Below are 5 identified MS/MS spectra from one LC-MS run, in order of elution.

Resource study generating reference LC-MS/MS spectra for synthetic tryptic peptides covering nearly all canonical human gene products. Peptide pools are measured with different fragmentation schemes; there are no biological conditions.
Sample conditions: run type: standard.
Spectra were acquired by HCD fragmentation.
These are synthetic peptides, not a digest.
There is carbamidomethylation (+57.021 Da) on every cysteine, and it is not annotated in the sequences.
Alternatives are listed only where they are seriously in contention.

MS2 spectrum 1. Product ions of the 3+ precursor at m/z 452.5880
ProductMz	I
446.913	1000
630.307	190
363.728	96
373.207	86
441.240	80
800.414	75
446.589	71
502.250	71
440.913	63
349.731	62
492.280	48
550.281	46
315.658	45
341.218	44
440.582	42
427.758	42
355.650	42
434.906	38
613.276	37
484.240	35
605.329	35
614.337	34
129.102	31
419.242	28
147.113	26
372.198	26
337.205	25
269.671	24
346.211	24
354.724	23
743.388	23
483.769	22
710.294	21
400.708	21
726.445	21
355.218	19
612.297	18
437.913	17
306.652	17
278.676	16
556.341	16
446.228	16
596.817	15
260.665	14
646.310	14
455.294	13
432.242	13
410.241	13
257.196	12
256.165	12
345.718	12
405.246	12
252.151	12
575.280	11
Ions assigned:
m/z 147.11: y1 +K
m/z 373.21: y3 +PE
m/z 502.25: y4 +E
m/z 630.31: y5 +Q
m/z 315.66: y5++
m/z 743.39: y6 +L
m/z 372.20: y6++
m/z 800.41: y7 +G
m/z 400.71: y7++
m/z 550.28: y10++ +PTT
m/z 614.34: y11++ +K
m/z 257.20: b2 +KK
m/z 129.10: b2++
m/z 455.29: b4 +PT
m/z 556.34: b5 +T
m/z 278.68: b5++
m/z 726.45: b7 +GL
m/z 363.73: b7++
m/z 427.76: b8++ +Q
m/z 492.28: b9++ +E
m/z 605.33: b11++ +PE
m/z 484.24: y4-H2O
m/z 612.30: y5-H2O
m/z 613.28: y5-NH3
m/z 306.65: y5-H2O++
m/z 269.67: b5-H2O++
m/z 354.72: b7-H2O++
m/z 355.22: b7-NH3++
m/z 419.24: b8-NH3++
m/z 483.77: b9-NH3++
m/z 596.82: b11-NH3++
m/z 446.59: precursor-H2O+++
m/z 446.91: precursor-NH3+++
First choice: KKPTTGLQEPEK
Posterior probability: 0.99
Modified residues: none; Observed mass: 1354.742 Da

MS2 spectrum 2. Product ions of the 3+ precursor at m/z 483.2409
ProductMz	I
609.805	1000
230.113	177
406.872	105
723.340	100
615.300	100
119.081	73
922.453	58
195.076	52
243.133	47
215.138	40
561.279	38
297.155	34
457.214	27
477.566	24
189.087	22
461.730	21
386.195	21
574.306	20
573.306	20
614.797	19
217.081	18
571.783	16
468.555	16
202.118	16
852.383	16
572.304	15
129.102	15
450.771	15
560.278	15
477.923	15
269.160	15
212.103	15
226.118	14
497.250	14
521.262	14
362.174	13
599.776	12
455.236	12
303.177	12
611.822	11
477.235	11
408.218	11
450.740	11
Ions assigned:
m/z 922.45: y7
m/z 461.73: y7++
m/z 497.25: y8++ +A
m/z 561.28: y10++ +GA
m/z 609.81: y11++ +P
m/z 406.87: y11+++
m/z 230.11: b2 +TQ
m/z 212.10: b2-H2O
m/z 202.12: a2
m/z 477.24: precursor-H2O+++
m/z 477.57: precursor-NH3+++
m/z 226.12: int. QP
m/z 297.16: int. PGAA
First choice: TQPGAAPCKQSFR
Posterior probability: 0.90
Modified residues: only the fixed ones; Observed mass: 1446.701 Da

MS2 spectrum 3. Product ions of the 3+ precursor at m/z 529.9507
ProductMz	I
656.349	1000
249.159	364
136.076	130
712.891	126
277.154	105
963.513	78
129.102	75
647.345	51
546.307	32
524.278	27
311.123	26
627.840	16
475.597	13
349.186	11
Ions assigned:
m/z 963.51: y8
m/z 546.31: y9++ +K
m/z 627.84: y10++ +Y
m/z 656.35: y11++ +G
m/z 712.89: y12++ +I
m/z 475.60: y12+++
m/z 277.15: b2 +YI
m/z 129.10: y1-H2O
m/z 647.35: y11-H2O++
m/z 249.16: a2
m/z 524.28: precursor-NH3+++
m/z 349.19: int. GYK
m/z 136.08: Y immonium
First choice: YIGYKPEEYKLGK
Posterior probability: 0.90
Modified residues: none; Observed mass: 1586.830 Da

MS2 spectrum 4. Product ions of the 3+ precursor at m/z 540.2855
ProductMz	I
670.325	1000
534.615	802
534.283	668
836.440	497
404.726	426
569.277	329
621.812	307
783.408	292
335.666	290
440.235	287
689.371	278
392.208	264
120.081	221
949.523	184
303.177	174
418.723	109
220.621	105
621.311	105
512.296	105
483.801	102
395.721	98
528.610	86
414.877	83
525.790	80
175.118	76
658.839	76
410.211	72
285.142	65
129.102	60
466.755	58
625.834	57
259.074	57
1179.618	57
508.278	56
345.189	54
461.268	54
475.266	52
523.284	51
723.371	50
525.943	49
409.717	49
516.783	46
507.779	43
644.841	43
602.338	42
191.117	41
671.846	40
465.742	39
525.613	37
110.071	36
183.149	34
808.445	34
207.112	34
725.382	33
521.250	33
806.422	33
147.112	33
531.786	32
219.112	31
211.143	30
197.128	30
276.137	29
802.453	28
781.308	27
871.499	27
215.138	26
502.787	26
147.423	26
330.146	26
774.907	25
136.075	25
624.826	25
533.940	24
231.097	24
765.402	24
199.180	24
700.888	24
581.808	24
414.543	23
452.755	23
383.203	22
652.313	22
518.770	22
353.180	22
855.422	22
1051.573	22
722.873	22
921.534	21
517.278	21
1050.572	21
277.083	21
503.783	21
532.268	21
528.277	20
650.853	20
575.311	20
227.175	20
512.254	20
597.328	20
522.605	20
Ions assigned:
m/z 175.12: y1 +R
m/z 303.18: y2 +Q
m/z 440.24: y3 +H
m/z 220.62: y3++
m/z 569.28: y4 +E
m/z 285.14: y4++
m/z 670.33: y5 +T
m/z 335.67: y5++
m/z 783.41: y6 +L
m/z 392.21: y6++
m/z 465.74: y7++ +F
m/z 219.11: b2 +AF
m/z 602.34: b5 +RLN
m/z 689.37: b6 +S
m/z 345.19: b6++
m/z 836.44: b7 +F
m/z 418.72: b7++
m/z 949.52: b8 +L
m/z 475.27: b8++
m/z 1050.57: b9 +T
m/z 525.79: b9++
m/z 1179.62: b10 +E
m/z 658.84: b11++ +H
m/z 722.87: b12++ +Q
m/z 276.14: y4-H2O++
m/z 652.31: y5-H2O
m/z 765.40: y6-H2O
m/z 383.20: y6-H2O++
m/z 409.72: b7-H2O++
m/z 410.21: b7-NH3++
m/z 466.76: b8-NH3++
m/z 516.78: b9-H2O++
m/z 517.28: b9-NH3++
m/z 191.12: a2
m/z 808.45: a7
m/z 921.53: a8
m/z 534.28: precursor-H2O+++
m/z 534.62: precursor-NH3+++
m/z 197.13: int. LT-H2O
m/z 215.14: int. LT
m/z 231.10: int. TE
m/z 110.07: H immonium
m/z 120.08: F immonium
m/z 1051.57: b9 isotope
First choice: AFRLNSFLTEHQR
Posterior probability: 0.99
Modified residues: none; Observed mass: 1617.835 Da

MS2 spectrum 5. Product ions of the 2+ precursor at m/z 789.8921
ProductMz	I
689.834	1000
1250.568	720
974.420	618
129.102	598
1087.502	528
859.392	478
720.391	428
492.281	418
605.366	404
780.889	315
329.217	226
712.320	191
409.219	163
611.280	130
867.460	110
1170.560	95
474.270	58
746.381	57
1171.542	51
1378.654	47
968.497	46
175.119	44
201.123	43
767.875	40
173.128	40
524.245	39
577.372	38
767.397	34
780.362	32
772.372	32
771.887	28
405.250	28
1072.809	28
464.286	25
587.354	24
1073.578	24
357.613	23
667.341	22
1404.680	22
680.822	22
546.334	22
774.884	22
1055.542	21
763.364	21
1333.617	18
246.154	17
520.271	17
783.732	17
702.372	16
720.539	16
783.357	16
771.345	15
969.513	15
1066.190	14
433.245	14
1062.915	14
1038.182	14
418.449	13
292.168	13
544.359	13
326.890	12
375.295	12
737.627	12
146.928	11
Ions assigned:
m/z 175.12: y1 +R
m/z 246.15: y2 +A
m/z 409.22: y3 +Y
m/z 524.25: y4 +D
m/z 611.28: y5 +S
m/z 712.32: y6 +T
m/z 859.39: y7 +F
m/z 974.42: y8 +D
m/z 1087.50: y9 +I
m/z 1250.57: y10 +Y
m/z 1378.65: y11 +K
m/z 689.83: y11++
m/z 746.38: y12++ +L
m/z 201.12: b2 +SL
m/z 329.22: b3 +K
m/z 492.28: b4 +Y
m/z 605.37: b5 +I
m/z 720.39: b6 +D
m/z 867.46: b7 +F
m/z 968.50: b8 +T
m/z 1055.54: b9 +S
m/z 1170.56: b10 +D
m/z 1333.62: b11 +Y
m/z 1404.68: b12 +A
m/z 680.82: y11-H2O++
m/z 474.27: b4-H2O
m/z 587.35: b5-H2O
m/z 702.37: b6-H2O
m/z 173.13: a2
m/z 464.29: a4
m/z 577.37: a5
m/z 780.89: precursor-H2O++
m/z 292.17: int. KY
m/z 405.25: int. LKY
First choice: SLKYIDFTSDYAR
Posterior probability: 0.99
Modified residues: none; Observed mass: 1577.770 Da